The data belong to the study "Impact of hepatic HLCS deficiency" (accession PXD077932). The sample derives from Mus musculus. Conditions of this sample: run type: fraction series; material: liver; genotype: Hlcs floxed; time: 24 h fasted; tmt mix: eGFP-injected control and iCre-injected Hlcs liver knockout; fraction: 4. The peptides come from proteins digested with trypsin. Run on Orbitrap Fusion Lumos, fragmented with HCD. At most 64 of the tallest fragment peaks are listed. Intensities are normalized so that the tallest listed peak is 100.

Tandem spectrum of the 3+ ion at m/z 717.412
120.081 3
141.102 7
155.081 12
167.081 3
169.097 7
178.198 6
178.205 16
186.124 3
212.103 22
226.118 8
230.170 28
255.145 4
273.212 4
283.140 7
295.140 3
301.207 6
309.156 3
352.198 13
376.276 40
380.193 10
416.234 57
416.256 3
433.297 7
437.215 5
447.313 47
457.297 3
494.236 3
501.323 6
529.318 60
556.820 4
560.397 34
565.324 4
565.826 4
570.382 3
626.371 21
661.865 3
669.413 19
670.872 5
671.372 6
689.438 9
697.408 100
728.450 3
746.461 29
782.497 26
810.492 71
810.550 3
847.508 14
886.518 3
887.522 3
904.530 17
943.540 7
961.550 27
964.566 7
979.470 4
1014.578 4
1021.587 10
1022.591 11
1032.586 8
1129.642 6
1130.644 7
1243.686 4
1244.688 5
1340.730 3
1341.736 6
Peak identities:
- y1, 376.276
- y2, 447.313
- y3, 560.397
- y4, 689.438
- y5, 746.461
- y6, 847.508
- y7, 904.530
- y8, 961.550
- y9, 1032.586
- y10, 1129.642
- y10++, 565.324
- y12, 1243.686
- y13, 1340.730
- y13++, 670.872
- b1, 301.207
- b2, 416.234
- b3, 529.318
- b4, 626.371
- b5, 697.408
- b6, 810.492
- b8, 964.566
- b9, 1021.587
- y5-H2O, 728.450
- y7-H2O, 886.518
- y8-H2O, 943.540
- y9-H2O, 1014.578
- y13-H2O++, 661.865
- a1, 273.212
- a3, 501.323
- a5, 669.413
- a6, 782.497
- internal PA-CO, 141.102
- internal PG, 155.081
- internal PA, 169.097
- internal PGG, 212.103
- internal GPA, 226.118
- internal GGPA, 283.140
- internal PGGP, 309.156
- internal PGGPA, 380.193
- internal PGGPAG, 437.215
- tag ion, 230.170
- y10++ M+1, 565.826
- y13++ M+1, 671.372
- y7-H2O M+1, 887.522
- b9 M+1, 1022.591
- y10 M+1, 1130.644
- y12 M+1, 1244.688
Possible sequences:
1. [+229.1629]-ADLPALPGGPAGGTGELAK[+229.1629], very strong
Chemical formula: C90[13C]8H162N22[15N]2O29
Matched intensity: 90%
Cleavages seen: 18 of 18
Protein match: Endonuclease G, mitochondrial (Endog, O08600)
Position in protein: 45-63
Species: Mus musculus
Cleavage: one end was not made by the enzyme